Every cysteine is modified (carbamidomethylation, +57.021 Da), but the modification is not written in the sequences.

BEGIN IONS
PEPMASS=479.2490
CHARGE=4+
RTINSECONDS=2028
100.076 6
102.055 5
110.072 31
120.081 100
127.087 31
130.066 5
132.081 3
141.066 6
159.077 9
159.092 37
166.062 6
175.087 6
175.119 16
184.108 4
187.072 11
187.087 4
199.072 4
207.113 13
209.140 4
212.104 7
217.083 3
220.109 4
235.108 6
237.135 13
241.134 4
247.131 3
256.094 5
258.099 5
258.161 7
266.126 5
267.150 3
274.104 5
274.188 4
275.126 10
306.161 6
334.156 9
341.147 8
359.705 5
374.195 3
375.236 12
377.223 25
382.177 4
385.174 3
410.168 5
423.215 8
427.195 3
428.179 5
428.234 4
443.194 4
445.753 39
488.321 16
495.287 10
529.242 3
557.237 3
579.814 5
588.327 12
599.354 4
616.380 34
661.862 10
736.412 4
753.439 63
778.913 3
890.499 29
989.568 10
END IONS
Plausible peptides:
#1 [Carbamyl]-KGESFFWVHHQLTVR, probability 0.50
#2 K[Carbamyl]GESFFWVHHQLTVR, probability 0.35
Same sequence; the site is what is uncertain.
Precursor neutral mass: 1912.967 Da
Fragment ions, assuming the first:
102.06	imm E
110.07	imm H
120.08	imm F
159.08	int. GE-CO
159.09	imm W
175.12	y1+
187.07	int. GE
199.07	int. ES-H2O
207.11	int. SF-CO
209.14	int. VH-CO
212.10	b2-NH3+
217.08	int. ES
235.11	int. SF
237.14	int. VH
247.13	int. HH-CO
256.09	int. GES-H2O
266.13	int. HQ
274.10	int. GES
274.19	y2+
275.13	int. HH
306.16	int. FW-CO
334.16	int. FW
341.15	b3-NH3+
374.20	int. VHH
375.24	y3+
377.22	y6++
382.18	int. SFF
423.22	int. WVH
427.20	b4-H2O+
428.18	b4-NH3+
445.75	y7++
488.32	y4+
495.29	y8++
579.81	y9-NH3++
588.33	y9++
599.35	y5-NH3+
616.38	y5+
661.86	y10++
736.41	y6-NH3+
753.44	y6+
778.91	y12++
890.50	y7+
989.57	y8+

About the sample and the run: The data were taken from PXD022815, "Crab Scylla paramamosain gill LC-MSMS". The sample under study is from Scylla paramamosain. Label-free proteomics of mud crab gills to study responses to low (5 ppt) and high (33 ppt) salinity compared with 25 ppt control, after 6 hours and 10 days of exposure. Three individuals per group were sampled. Digestion enzyme: trypsin. Setup: Orbitrap Fusion Lumos, HCD.